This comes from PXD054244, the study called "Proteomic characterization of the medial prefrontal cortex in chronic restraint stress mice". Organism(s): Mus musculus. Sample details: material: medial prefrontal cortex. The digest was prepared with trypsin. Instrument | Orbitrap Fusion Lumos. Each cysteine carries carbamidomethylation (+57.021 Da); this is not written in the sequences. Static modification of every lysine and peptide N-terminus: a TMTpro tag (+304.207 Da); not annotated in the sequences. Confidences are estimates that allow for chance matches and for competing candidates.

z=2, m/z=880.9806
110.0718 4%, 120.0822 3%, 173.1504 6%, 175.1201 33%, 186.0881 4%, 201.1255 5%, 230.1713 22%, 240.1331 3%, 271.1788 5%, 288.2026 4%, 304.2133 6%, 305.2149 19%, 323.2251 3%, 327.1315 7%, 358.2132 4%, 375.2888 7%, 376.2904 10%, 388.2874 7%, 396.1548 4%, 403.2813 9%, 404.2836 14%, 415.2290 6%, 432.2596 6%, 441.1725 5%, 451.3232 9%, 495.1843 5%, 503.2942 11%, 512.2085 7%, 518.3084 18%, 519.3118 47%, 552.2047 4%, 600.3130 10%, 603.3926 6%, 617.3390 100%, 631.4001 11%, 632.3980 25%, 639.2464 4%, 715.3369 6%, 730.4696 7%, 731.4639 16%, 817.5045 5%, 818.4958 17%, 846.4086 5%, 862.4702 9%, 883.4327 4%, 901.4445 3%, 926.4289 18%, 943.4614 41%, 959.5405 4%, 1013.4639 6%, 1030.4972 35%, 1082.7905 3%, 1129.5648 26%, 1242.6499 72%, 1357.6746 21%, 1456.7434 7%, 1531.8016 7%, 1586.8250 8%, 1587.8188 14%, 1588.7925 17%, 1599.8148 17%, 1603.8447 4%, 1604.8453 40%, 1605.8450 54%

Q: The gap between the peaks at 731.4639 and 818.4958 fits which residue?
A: The interval measures 87.0319 and matches serine (S), residue mass 87.0320.

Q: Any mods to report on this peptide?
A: No modifications to list.

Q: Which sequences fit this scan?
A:
- VDIVSPGGDNAGSLR, 99%

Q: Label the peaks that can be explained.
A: y1+ 175.1201; int(NA) 186.0881; int(SL) 201.1255; y2-NH3+ 271.1788; y2+ 288.2026; tag ion 305.2149; int(PGGD) 327.1315; y3-NH3+ 358.2132; a1+ 376.2904; b1+ 404.2836; y4-NH3+ 415.2290; y4+ 432.2596; int(PGGDN) 441.1725; y5+ 503.2942; int(PGGDNA) 512.2085; b2+ 519.3118; y6-NH3+ 600.3130; y6+ 617.3390; b3+ 632.3980; y7-NH3+ 715.3369; b4+ 731.4639; b5+ 818.4958; y9+ 846.4086; y10-NH3+ 926.4289; y10+ 943.4614; y11-NH3+ 1013.4639; y11+ 1030.4972; y12+ 1129.5648; y13+ 1242.6499; y14+ 1357.6746; b13-NH3+ 1456.7434; b14+ 1586.8250; b14+ iso1 1587.8188

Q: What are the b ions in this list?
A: b1, b2, b3, b4, b5 and b14.

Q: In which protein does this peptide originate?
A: G protein-regulated inducer of neurite outgrowth 1 (Gprin1, Q3UNH4), residues 178 to 192.

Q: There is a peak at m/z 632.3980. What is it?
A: The ion observed at m/z 632.3980 is b3+. It represents the first 3 residues (VDI), charge 1+.